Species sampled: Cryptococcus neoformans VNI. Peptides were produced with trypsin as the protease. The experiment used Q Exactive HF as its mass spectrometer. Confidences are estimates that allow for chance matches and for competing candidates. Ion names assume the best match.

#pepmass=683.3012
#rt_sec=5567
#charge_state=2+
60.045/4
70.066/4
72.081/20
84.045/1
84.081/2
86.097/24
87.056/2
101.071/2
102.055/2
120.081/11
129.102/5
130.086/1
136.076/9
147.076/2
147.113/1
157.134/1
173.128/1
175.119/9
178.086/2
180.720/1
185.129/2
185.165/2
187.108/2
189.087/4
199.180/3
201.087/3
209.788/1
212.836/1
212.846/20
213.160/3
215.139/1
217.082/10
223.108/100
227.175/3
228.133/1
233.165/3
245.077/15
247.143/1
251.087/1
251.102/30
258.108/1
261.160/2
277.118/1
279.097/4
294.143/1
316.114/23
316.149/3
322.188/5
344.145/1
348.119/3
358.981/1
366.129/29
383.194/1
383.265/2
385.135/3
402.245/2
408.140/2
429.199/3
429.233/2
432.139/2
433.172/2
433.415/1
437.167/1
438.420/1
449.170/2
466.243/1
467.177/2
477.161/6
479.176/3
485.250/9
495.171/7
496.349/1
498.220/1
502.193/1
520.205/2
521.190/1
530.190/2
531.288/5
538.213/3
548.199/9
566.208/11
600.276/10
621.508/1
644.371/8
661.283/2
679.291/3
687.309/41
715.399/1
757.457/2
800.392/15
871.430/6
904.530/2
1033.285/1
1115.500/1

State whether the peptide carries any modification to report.
No modifications to list.

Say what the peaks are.
175.119 is y1 +R, 322.188 is y2 +F, 485.250 is y3 +Y, 600.276 is y4 +D, 687.309 is y5 +S, 800.392 is y6 +I, 871.430 is y7 +A, 1115.500 is y9 +DE, 251.102 is b2 +SY, 366.129 is b3 +D, 495.171 is b4 +E, 566.208 is b5 +A, 679.291 is b6 +I, 348.119 is b3-H2O, 477.161 is b4-H2O, 548.199 is b5-H2O, 661.283 is b6-H2O, 60.045 is a1, 223.108 is a2, 467.177 is a4, 538.213 is a5, 157.134 is AI-CO internal, 185.129 is AI internal, 201.087 is EA internal, 245.077 is DE internal, 279.097 is YD internal, 316.114 is DEA internal, 408.140 is YDE internal, 429.199 is DEAI internal, 479.176 is YDEA internal, 84.045 is imm(E-H2O), 86.097 is imm(L/I), 102.055 is imm(E), 120.081 is imm(F), 136.076 is imm(Y)

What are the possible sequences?
SYDEAISDYFR (almost certain)
Looks chimeric with: SEVLKGENGQVFLLENLR/3 at m/z 682.37, with 217.082 is b2, 316.149 is b3, 402.245 is y3, 429.233 is b4, 531.288 is y4, 644.371 is y5, 757.457 is y6, 904.530 is y7